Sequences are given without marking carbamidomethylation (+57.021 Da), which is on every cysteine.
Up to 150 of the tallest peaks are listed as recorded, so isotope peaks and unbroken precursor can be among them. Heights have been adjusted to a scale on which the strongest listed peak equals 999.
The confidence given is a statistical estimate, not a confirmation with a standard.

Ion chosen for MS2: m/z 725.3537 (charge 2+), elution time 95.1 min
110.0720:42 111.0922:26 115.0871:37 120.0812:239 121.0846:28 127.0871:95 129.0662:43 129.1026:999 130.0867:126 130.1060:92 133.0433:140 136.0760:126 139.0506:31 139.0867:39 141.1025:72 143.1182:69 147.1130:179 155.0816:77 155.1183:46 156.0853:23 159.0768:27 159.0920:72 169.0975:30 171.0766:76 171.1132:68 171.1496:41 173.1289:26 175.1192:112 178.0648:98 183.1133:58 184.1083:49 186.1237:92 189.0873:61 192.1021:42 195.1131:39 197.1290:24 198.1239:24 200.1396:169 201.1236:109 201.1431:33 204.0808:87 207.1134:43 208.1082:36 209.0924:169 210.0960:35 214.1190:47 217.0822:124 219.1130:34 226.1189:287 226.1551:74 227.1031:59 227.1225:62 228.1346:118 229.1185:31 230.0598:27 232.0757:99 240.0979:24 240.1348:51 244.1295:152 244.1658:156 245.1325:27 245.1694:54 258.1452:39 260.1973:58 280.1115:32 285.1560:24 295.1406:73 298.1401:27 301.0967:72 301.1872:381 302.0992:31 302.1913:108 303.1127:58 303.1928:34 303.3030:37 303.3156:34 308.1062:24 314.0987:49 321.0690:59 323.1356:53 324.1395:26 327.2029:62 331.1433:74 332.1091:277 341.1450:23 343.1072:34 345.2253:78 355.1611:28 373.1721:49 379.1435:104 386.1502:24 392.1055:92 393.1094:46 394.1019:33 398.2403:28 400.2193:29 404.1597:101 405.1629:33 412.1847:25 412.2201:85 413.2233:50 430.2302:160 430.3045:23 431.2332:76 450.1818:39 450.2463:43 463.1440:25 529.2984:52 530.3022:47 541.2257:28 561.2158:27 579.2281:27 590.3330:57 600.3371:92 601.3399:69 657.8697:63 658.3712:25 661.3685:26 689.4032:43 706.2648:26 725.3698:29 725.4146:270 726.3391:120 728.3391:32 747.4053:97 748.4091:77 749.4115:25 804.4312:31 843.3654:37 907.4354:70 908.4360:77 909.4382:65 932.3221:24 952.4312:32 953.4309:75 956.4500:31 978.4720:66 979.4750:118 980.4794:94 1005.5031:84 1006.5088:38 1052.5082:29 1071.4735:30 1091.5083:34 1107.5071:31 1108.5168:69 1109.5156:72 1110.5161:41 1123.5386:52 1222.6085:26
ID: TDDLSNDVCAVLK [fairly high, 90%]
Mods: only the fixed ones | Formula: C59H100N16O24S | Calculated monoisotopic mass: 1448.6817 Da | Error: +7.7 ppm | Cleavages seen: 9 of 12 | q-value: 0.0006 | Protein: Serine/threonine-protein kinase N2 (Pkn2, Q8BWW9) | Protein positions: 385-397 | Organism: Mus musculus
Assignments: 147.1130 y1, 260.1973 y2, 430.3045 y4, 590.3330 y5, 689.4032 y6, 804.4312 y7, 1005.5031 y9, 217.0822 b2, 332.1091 b3, 129.1026 y1-H2O, 130.0867 y1-NH3, 314.0987 b3-H2O, 189.0873 a2, 133.0433 imm. C(cam), 130.1060 y1-H2O iso1, 1006.5088 y9 iso1
Further peaks fit a co-eluting peptide: NIVAVGAGFCDGLR [z=2] - 175.1192 y1, 228.1346 b2, 327.2029 b3, 345.2253 y3, 398.2403 b4, 952.4312 y9

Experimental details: Source species: Mus musculus. Recorded for this sample: strain: C57BL/6J; material: isolated lung alveolar type 2 cells; genotype: wild type (WT/CreERT). Protein cleavage by trypsin. Setup: Q Exactive HF, HCD.